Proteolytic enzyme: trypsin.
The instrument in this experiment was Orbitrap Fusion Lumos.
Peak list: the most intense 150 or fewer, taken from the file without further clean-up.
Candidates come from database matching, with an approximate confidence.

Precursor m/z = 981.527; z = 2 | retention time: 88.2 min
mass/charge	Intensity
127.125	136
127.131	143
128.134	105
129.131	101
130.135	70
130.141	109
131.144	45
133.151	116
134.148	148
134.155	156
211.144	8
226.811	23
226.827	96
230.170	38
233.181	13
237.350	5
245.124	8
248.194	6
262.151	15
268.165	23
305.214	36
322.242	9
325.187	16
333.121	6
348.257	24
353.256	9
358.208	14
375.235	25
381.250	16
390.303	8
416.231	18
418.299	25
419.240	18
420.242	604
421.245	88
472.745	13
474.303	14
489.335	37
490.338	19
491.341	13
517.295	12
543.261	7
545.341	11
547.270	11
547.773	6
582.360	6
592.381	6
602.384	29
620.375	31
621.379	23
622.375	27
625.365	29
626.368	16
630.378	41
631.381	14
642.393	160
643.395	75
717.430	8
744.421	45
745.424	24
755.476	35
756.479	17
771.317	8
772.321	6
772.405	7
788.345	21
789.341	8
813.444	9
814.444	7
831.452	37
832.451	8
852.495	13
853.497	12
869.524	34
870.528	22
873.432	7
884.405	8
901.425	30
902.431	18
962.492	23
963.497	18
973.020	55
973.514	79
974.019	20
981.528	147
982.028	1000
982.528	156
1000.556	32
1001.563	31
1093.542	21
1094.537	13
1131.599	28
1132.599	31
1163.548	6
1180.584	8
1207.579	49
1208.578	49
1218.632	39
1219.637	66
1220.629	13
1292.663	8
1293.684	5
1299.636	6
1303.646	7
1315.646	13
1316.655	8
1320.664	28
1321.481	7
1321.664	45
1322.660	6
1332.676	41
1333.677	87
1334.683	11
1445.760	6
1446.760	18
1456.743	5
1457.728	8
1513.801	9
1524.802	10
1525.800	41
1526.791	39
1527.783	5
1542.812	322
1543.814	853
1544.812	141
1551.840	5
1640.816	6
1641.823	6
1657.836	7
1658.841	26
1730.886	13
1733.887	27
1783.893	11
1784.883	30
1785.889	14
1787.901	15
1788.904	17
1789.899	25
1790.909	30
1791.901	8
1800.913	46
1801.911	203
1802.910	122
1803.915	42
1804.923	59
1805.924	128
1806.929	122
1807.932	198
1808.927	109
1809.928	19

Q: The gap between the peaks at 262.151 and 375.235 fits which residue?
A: The residue mass of leucine or isoleucine (L/I) is 113.084, which matches the gap of 113.084.

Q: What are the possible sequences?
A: [TMTpro]-DPLNSMMNIPAVLSR (0.99)

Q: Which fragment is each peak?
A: {"127.125": "reporter ion", "127.131": "reporter ion", "128.134": "reporter ion", "129.131": "reporter ion", "130.135": "reporter ion", "130.141": "reporter ion", "131.144": "reporter ion", "133.151": "reporter ion", "134.148": "reporter ion", "134.155": "reporter ion", "211.144": "int PL", "245.124": "y2-NH3", "262.151": "y2", "268.165": "int PAV", "305.214": "intact tag", "325.187": "int PLN", "333.121": "int NSM", "358.208": "y3-NH3", "375.235": "y3", "381.250": "int IPAV", "420.242": "b1", "421.245": "b1 iso1", "474.303": "y4", "517.295": "b2", "543.261": "int PLNSM", "545.341": "y5", "602.384": "a3", "625.365": "y6-NH3", "626.368": "y6-NH3 iso1", "630.378": "b3", "631.381": "b3 iso1", "642.393": "y6", "643.395": "y6 iso1", "744.421": "b4", "745.424": "b4 iso1", "755.476": "y7", "756.479": "y7 iso1", "813.444": "b5-H2O", "814.444": "b5-H2O iso1", "831.452": "b5", "832.451": "b5 iso1", "852.495": "y8-NH3", "853.497": "y8-NH3 iso1", "869.524": "y8", "870.528": "y8 iso1", "962.492": "b6", "963.497": "b6 iso1", "973.020": "precursor-NH3^2", "973.514": "precursor-NH3^2 iso1", "974.019": "precursor-NH3^2 iso2", "981.528": "precursor^2", "1000.556": "y9", "1001.563": "y9 iso1", "1093.542": "b7", "1094.537": "b7 iso1", "1131.599": "y10", "1132.599": "y10 iso1", "1207.579": "b8", "1208.578": "b8 iso1", "1218.632": "y11", "1292.663": "a9", "1315.646": "y12-NH3", "1316.655": "y12-NH3 iso1", "1320.664": "b9", "1321.664": "b9 iso1", "1322.660": "b9 iso2", "1332.676": "y12", "1445.760": "y13", "1524.802": "y14-H2O", "1542.812": "y14"}

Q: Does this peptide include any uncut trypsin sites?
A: No site was missed.